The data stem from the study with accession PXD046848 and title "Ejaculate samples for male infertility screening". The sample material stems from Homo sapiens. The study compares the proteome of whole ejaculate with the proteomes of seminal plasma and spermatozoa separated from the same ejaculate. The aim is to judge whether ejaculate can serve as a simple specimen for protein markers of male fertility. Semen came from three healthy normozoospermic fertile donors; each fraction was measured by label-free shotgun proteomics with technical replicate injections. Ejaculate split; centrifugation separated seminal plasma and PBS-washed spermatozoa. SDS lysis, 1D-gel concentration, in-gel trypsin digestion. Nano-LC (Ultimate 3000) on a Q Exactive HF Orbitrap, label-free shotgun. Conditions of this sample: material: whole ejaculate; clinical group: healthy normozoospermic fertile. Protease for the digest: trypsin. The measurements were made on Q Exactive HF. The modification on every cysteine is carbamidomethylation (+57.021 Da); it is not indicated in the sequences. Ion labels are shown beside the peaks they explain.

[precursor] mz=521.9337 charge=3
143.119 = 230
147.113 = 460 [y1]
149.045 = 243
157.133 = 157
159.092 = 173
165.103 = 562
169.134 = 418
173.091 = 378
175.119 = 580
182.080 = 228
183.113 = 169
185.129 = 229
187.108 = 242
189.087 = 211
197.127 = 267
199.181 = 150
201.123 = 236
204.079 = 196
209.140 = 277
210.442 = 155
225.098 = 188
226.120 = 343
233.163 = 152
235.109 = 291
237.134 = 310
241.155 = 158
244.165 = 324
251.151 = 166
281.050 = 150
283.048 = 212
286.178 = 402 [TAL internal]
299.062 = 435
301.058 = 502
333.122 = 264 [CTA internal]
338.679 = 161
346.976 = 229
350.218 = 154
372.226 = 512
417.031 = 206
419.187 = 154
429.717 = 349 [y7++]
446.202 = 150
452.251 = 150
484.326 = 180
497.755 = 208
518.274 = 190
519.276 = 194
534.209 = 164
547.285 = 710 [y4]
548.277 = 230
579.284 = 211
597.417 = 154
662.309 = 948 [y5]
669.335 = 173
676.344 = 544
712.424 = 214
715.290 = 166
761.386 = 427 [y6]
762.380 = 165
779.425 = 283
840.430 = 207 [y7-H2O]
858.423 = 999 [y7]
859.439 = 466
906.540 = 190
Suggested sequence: FCTALLPVN(+0.98)DREK
Match probability: 0.70
Close rivals: none of these (0.30)
Measured neutral mass: 1562.779 Da